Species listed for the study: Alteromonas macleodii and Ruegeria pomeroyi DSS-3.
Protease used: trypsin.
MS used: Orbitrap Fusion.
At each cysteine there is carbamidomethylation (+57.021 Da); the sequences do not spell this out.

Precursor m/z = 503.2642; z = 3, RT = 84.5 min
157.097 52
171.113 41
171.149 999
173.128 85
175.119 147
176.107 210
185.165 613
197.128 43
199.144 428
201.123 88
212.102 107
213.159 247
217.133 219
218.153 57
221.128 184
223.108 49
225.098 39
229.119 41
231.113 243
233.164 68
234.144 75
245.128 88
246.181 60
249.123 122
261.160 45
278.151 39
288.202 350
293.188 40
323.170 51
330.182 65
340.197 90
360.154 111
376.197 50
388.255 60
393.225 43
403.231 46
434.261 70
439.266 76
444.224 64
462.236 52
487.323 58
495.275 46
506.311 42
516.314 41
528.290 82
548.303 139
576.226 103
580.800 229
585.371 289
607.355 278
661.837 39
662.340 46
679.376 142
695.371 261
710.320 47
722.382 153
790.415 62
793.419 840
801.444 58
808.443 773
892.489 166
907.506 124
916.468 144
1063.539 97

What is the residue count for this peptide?
13 amino acid residues.

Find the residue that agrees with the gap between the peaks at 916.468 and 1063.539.
The gap comes to 147.071. The residue that fits is phenylalanine (F), residue mass 147.068.

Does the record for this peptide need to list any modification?
Modifications to report: none.

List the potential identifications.
* FTVPFDTDPNKVK | 0.99

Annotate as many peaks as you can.
- y5, 585.371
- b2-H2O, 231.113
- y10^2+, 580.800
- a2, 221.128
- y8, 916.468
- b2, 249.123
- y9, 1063.539
- b3-H2O, 330.182
- y2, 246.181
- y7, 801.444
- y5^2+, 293.188

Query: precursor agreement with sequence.
Referenced to the computed m/z of 503.2646, the error is -0.7 ppm.

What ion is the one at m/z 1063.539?
At m/z 1063.539: y9, corresponding to the last 9 residues (FDTDPNKVK), charge 1+.